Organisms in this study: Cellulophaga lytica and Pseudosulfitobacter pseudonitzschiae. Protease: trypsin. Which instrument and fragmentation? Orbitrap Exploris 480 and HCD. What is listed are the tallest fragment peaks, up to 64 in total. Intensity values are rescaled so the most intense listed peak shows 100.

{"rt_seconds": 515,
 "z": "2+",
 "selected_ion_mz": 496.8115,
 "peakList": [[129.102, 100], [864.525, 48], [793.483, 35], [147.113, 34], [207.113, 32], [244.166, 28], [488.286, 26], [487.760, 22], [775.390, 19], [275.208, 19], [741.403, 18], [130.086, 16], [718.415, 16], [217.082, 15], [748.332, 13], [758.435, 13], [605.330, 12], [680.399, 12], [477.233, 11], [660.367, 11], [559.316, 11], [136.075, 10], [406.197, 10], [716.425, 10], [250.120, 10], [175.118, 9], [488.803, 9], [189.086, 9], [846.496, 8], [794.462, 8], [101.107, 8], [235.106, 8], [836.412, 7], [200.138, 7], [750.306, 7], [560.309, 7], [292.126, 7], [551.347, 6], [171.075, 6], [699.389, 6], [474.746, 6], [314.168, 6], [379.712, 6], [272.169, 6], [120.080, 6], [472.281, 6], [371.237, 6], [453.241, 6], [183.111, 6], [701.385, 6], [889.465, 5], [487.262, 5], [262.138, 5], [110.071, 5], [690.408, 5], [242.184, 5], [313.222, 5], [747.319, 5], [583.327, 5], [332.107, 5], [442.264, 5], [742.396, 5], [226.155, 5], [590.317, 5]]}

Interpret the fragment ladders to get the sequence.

The uncharged mass of the precursor at m/z 496.8115 (2+) is 991.608 Da.

From the C-terminus, the y series, with water plus one proton (19.018) as its origin:
y1 147.113: +128.095 = K
y2 275.208: +128.095 = K
y4 551.347: +276.139 = tentatively L/I + Y, order unknown
y5 680.399: +129.052 = E
y6 793.483: +113.084 = L/I
y7 864.525: +71.042 = A
Going from the last y ion to the whole peptide (MH+): 128.09 = K

b series, N-terminal end first, starting from the mass of a proton (1.007):
b2 200.138: +199.131 = tentatively A + K, order unknown
b3 313.222: +113.084 = L/I
b4 442.264: +129.042 = E
b5 605.330: +163.066 = Y
b6 718.415: +113.085 = L/I
b7 846.496: +128.081 = K
Mass difference, last b ion to MH+ minus H2O: 128.11 = K

The match is KAIEYIKK (calculated mass 991.607 Da). These steps cannot tell L from I.

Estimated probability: 85%
Lower-ranked matches: KALEYIKK (confidence 15%)
Assignments (first sequence):
mz,ion
147.113,y1 +K
275.208,y2 +K
551.347,y4 +YI
680.399,y5 +E
793.483,y6 +I
864.525,y7 +A
200.138,b2 +KA
313.222,b3 +I
442.264,b4 +E
605.330,b5 +Y
718.415,b6 +I
846.496,b7 +K
129.102,y1-H2O
130.086,y1-NH3
183.111,b2-NH3
701.385,b6-NH3
101.107,a1
406.197,int. IEY
477.233,int. AIEY
136.075,immonium Y